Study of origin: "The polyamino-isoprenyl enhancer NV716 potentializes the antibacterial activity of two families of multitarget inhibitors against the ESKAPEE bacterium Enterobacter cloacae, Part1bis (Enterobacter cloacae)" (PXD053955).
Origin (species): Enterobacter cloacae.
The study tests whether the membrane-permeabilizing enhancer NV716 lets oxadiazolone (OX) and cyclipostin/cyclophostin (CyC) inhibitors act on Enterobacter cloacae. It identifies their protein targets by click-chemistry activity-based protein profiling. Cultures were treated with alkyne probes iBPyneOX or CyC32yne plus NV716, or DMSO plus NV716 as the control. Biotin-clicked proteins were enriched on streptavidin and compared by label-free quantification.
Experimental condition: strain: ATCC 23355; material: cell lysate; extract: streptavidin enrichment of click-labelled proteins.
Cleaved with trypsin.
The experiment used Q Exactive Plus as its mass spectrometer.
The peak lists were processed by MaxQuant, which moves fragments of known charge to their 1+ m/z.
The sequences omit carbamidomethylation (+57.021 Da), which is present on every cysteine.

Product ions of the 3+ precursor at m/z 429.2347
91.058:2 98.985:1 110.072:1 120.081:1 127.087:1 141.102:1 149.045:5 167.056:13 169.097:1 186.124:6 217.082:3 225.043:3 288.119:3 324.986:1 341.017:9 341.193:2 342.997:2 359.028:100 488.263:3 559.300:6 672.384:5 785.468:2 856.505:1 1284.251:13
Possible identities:
#1 NVTDALLAFGHK	probable, 90%
Modified residues: none
Calculated mass: 1284.6826 Da
Protein match: HTH-type transcriptional regulator ArgP (argP, A0A0A6FRA2)
Position in protein: 281-292
Residues the ladder does not order: N1-D4, G10-K12
Interpreted peaks: y3 (341.193), y4 (488.263), y5 (559.300), y6 (672.384), y7 (785.468), y8 (856.505), a2 (186.124), imm H (110.072), imm F (120.081)